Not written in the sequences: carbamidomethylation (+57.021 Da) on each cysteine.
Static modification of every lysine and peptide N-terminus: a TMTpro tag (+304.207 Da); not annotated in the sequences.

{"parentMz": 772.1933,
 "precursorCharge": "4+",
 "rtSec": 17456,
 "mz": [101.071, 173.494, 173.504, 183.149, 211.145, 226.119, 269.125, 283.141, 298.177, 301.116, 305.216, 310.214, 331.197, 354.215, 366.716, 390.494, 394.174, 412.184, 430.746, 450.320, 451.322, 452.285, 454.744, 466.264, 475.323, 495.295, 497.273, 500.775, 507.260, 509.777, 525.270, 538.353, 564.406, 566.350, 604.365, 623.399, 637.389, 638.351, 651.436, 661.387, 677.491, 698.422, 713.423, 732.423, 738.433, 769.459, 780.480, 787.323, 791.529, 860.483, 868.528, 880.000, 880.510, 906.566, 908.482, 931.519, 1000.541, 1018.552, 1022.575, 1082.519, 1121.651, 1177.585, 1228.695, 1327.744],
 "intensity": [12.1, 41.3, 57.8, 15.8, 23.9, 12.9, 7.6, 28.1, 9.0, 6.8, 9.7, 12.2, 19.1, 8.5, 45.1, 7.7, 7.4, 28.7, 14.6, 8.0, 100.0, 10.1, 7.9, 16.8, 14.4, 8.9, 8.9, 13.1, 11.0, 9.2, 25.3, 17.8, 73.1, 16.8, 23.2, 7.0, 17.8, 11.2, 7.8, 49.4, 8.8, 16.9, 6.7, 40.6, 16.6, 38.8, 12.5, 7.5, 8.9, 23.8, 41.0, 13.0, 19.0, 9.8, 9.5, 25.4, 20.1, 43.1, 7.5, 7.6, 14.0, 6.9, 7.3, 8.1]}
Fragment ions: 451.322 (y1 +K), 564.406 (y2 +I), 677.491 (y3 +I), 791.529 (y4 +N), 906.566 (y5 +D), 1121.651 (y7 +NT), 880.000 (y14(2+)), 475.323 (b2 +GI), 604.365 (b3 +E), 661.387 (b4 +G), 732.423 (b5 +A), 860.483 (b6 +Q), 931.519 (b7 +A), 1018.552 (b8 +S), 1228.695 (b10 +PL), 1000.541 (b8-18), 226.119 (int. PGA), 283.141 (int. PGAG), 298.177 (int. SPL), 310.214 (int. PLV), 412.184 (int. PGAGE), 525.270 (int. PGAGEI), 101.071 (immonium Q), 305.216 (intact tag), 880.510 (y14(2+) isotope)
Candidate: GIEGAQASPLVPGAGEIINTDNIIK - very strong, 99%
PTMs: only the fixed ones
Mass error: +4.0 ppm
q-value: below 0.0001
Neutral mass: 3084.744 Da
Stretches of unproven order: G1-I2, P9-L10, P12-I18, N19-T20
Looks chimeric with: FFVAVPGQVISPQSSSGGADLTADK, charge 4, m/z 772.42; its peaks: 566.350 (y2), 637.389 (y3), 698.422 (b3), 738.433 (y4), 769.459 (b4), 868.528 (b5)

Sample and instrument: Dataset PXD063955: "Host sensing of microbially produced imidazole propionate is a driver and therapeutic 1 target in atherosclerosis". The sample was prepared from Mus musculus. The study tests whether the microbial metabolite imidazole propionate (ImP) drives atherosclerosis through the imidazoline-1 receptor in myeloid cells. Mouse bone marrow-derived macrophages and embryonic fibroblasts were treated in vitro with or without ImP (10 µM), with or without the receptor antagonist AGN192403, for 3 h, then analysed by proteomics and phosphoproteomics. Peptides were produced with trypsin as the protease. Instrument: Orbitrap Fusion (fragmentation by HCD).